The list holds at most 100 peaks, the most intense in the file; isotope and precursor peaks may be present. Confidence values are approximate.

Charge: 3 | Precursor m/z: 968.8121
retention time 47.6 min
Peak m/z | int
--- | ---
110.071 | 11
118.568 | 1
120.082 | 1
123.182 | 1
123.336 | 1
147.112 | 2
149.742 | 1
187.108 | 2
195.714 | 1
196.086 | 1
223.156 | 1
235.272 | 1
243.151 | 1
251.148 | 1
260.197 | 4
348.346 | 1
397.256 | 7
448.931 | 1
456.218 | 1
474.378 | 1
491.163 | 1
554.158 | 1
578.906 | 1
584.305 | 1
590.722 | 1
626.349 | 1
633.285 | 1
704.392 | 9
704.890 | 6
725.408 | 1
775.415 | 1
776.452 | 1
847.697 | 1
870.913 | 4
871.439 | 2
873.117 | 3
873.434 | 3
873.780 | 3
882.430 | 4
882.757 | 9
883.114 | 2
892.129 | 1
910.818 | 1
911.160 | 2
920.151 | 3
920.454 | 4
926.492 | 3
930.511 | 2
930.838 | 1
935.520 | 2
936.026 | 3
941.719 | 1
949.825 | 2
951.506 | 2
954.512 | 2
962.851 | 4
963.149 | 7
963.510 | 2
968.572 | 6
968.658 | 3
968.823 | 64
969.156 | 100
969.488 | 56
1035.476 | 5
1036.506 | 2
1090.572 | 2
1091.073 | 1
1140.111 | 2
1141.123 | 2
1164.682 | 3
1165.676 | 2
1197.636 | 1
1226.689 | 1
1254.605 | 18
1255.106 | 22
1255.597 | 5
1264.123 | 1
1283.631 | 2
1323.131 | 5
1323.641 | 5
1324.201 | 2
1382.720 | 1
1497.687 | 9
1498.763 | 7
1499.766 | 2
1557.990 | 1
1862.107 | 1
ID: DVFREATTDFTVDSRPLTQVGGDHIK [0.90]
Modified residues: none | Formula: C126H198N36O43 | Monoisotopic mass: 2903.4413 Da | Precursor error: -9.2 ppm | Protein's organism: Homo sapiens | Measured neutral mass: 2903.414 Da
Peak annotations: y(1) (147.112), y(2) (260.197), y(3) (397.256), y(9) (954.512), y(13)++ (704.392), b(8) (920.454), b(9) (1035.476), b(13) (1497.687), b(15)++ (870.913), b(23)++ (1254.605), b(24)++ (1323.131), y(17)-H2O++ (926.492), a(2) (187.108), p-NH3+++ (963.149), p+++ (968.823), int. HI-CO (223.156), int. HI (251.148), int. DSRP (456.218), immonium H (110.071), immonium F (120.082), y(13)++ isotope (704.890), p+++ isotope (969.156), p+++ 2nd isotope (969.488), b(23)++ isotope (1255.106), b(23)++ 2nd isotope (1255.597), b(24)++ isotope (1323.641)

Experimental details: The biological material was derived from Homo sapiens. Digestion enzyme: trypsin. For these spectra the fragmentation method was HCD.